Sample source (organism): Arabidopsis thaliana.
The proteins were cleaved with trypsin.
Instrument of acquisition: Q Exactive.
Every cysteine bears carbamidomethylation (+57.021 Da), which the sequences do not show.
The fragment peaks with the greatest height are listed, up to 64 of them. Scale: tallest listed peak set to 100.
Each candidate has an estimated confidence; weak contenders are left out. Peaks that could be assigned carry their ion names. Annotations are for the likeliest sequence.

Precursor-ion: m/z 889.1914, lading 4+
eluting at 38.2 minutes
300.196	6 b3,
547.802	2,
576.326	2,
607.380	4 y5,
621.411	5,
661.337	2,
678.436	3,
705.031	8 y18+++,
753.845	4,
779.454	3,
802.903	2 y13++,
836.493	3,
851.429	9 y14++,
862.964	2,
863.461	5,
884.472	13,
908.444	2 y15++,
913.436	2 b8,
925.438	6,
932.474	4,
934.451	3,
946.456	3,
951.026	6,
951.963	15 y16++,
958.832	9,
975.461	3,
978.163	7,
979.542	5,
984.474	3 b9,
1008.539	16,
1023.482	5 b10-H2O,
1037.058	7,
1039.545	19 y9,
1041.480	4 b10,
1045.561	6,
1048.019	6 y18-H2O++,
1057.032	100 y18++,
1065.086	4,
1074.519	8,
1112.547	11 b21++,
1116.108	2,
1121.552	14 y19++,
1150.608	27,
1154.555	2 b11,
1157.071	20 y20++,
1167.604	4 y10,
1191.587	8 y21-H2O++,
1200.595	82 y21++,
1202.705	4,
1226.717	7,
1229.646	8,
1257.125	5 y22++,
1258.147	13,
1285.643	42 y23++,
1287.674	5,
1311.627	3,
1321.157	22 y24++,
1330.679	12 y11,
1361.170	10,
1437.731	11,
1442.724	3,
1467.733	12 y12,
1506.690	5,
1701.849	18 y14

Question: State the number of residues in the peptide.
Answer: The peptide has 32 residues.

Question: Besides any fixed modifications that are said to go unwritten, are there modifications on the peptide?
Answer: None.

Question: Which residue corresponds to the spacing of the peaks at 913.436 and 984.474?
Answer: Observed 71.038, residue mass 71.037, matched to alanine (A).

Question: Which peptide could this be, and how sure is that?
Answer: SLVFTSDYAGISAEPISNPHHYQPYGDIFTVK [99%]

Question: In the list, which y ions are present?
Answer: y5, y9, y10, y11, y12, y13, y14, y15, y16, y18, y19, y20, y21, y22, y23 and y24.